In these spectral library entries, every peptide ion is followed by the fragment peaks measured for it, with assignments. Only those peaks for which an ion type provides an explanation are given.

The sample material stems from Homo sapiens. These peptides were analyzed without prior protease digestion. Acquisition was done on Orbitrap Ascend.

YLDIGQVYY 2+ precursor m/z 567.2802
136.076 100 immonium Y
182.081 34 y1
186.087 3 int. GQ
201.123 4 int. LD-CO
229.119 3 int. LD
235.144 7 int. VY-CO
249.160 14 a2
263.138 5 int. VY
277.155 5 b2
285.156 5 int. GQV
299.171 4 int. IGQ
345.145 24 y2
392.182 16 b3
398.239 3 int. IGQV
414.198 2 int. DIGQ
477.271 3 a4
505.267 3 b4
562.290 2 b5
690.346 17 b6
761.421 3 a7
771.407 3 b7-H2O
772.395 4 b7-NH3
789.416 18 b7
952.481 3 b8
Conf.: 0.99

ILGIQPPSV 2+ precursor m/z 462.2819
118.086 3 y1
157.098 2 int. PS-CO
185.092 3 int. PS
187.108 2 y2-H2O
195.113 2 int. PP
199.181 26 a2
205.118 7 y2
227.176 11 b2
242.150 3 int. IQ
264.135 3 int. PPS-H2O
282.145 7 int. PPS
284.161 1 y3-H2O
284.197 18 b3
299.172 8 int. GIQ
302.171 22 y3
369.287 13 a4
381.214 17 y4-H2O
397.281 5 b4
399.224 100 y4
412.255 16 int. LGIQ
497.345 5 a5
508.317 1 b5-NH3
509.270 3 y5-H2O
510.257 1 y5-NH3
525.340 16 b5
622.394 5 b6
788.462 2 b8-H2O
806.476 3 b8
Conf.: 0.99

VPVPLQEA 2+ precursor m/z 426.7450
169.134 18 a2
197.129 19 b2
201.087 100 y2-H2O
296.197 27 b3
393.250 31 b4
478.339 13 a5
506.334 45 b5
634.392 28 b6
Conf.: 0.90

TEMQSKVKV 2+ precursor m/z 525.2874
203.103 97 a2
231.098 100 b2
246.181 16 y2
410.241 21 y7++
560.374 10 y5
688.440 11 y6
804.393 18 b7
819.476 57 y7
1049.562 78 prec
Conf.: 0.95